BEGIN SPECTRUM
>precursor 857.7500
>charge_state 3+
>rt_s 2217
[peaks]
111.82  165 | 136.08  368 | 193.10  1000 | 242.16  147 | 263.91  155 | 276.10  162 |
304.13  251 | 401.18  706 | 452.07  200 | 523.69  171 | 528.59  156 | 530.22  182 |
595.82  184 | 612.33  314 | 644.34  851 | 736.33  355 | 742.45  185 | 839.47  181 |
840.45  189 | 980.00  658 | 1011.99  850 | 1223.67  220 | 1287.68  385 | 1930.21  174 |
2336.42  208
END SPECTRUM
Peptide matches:
1. EPGYTPPGAGNQNPPGM(ox)YPVTGPKK selected as M+1	very weak
2. EPGYTPPGAGNQNPPGMYPVTGP(ox)KK selected as M+1	very weak
3. EPGYTPPGAGNQNPPGMYP(ox)VTGPKK selected as M+1	very weak
Measured neutral mass: 2570.228 Da (M+1 peak)
Ions assigned for the leading candidate:
imm(Y): 136.08
b_5-H2O: 530.22
y_11²⁺: 595.82
y_12²⁺: 644.34
y_20-CH4SO²⁺: 980.00
y_20²⁺: 1011.99
y_12: 1287.68

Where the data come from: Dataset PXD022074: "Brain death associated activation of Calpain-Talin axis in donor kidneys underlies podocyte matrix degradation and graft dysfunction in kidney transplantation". The sample originates from Homo sapiens. Conditions of this sample: run type: fraction series; material: kidney cortex biopsy, pooled; fraction: gel slice 10. Digestion enzyme: trypsin. The spectra were recorded on Q Exactive HF.